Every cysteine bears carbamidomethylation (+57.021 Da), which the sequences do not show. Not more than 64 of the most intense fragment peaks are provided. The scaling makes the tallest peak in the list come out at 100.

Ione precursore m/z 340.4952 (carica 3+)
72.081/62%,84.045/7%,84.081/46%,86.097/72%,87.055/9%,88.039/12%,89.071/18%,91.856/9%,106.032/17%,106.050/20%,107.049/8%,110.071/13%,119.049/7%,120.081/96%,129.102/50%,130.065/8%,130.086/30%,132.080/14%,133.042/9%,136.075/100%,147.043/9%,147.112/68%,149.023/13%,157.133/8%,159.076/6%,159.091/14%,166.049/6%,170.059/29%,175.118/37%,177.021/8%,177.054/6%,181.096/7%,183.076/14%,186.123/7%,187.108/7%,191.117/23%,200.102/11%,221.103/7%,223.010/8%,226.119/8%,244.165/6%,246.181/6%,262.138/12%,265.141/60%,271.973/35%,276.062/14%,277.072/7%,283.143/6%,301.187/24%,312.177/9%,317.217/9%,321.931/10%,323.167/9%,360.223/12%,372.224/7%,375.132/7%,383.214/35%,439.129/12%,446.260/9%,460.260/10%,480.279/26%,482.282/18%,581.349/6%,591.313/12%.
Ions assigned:
* 136.075 = imm(Y)
* 72.081 = imm(V)
* 175.118 = y1+
* 383.214 = y3+
* 482.282 = y4+
* 110.071 = imm(H)
* 439.129 = b3+
* 88.039 = imm(D)
* 312.177 = y2+
* 133.042 = imm(C(cam))
* 375.132 = internal-CDV
* 581.349 = y5+
Rank 1: YCDVVAHR, probability 99%
PTMs: only the fixed ones | Elemental formula: C43H66N14O13S | Monoisotopic mass: 1018.4654 Da | Error: -1.6 ppm | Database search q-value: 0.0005 | Protein: Exosome complex exonuclease DIS3 (DIS3, Q08162)

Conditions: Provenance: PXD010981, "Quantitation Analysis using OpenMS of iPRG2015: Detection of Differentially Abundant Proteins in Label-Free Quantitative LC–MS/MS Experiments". Organism(s): Saccharomyces cerevisiae. Proteins were proteolysed with trypsin. Fragmentation: HCD; instrument: Q Exactive.